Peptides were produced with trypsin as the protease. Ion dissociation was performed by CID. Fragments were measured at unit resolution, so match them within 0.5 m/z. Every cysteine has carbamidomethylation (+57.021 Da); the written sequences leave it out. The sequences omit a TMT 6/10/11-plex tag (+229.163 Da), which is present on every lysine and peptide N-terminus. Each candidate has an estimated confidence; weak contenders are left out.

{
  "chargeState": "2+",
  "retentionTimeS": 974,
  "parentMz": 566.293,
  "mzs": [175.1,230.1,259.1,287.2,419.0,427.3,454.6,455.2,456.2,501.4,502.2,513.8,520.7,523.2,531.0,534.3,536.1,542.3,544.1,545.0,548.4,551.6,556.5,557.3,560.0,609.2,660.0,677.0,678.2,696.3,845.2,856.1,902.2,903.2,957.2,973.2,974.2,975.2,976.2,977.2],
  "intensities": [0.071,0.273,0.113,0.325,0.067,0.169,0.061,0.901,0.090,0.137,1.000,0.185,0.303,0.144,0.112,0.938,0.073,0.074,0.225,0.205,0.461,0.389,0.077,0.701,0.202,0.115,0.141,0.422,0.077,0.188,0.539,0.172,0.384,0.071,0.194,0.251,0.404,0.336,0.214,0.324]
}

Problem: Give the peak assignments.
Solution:
175.1 → y1
523.2 → y4
677.0 → y6
845.2 → y8
287.2 → b1
455.2 → b3
609.2 → b5
696.3 → b6
856.1 → b7
957.2 → b8
419.0 → y3-17
660.0 → y6-17
259.1 → a1
427.3 → a3
557.3 → precursor-18^2+
456.2 → b3 M+1

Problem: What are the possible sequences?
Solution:
1) GPAPGSCTR - 99%

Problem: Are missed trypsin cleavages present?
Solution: Zero.

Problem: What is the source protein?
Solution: Sterile alpha motif domain-containing protein 1 (Samd1, D3YXK1), residues 375 to 383.

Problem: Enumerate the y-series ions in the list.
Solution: y1, y4, y6 and y8.

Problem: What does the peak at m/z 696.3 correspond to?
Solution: At m/z 696.3: b6, corresponding to the first 6 residues (GPAPGS), charge 1+.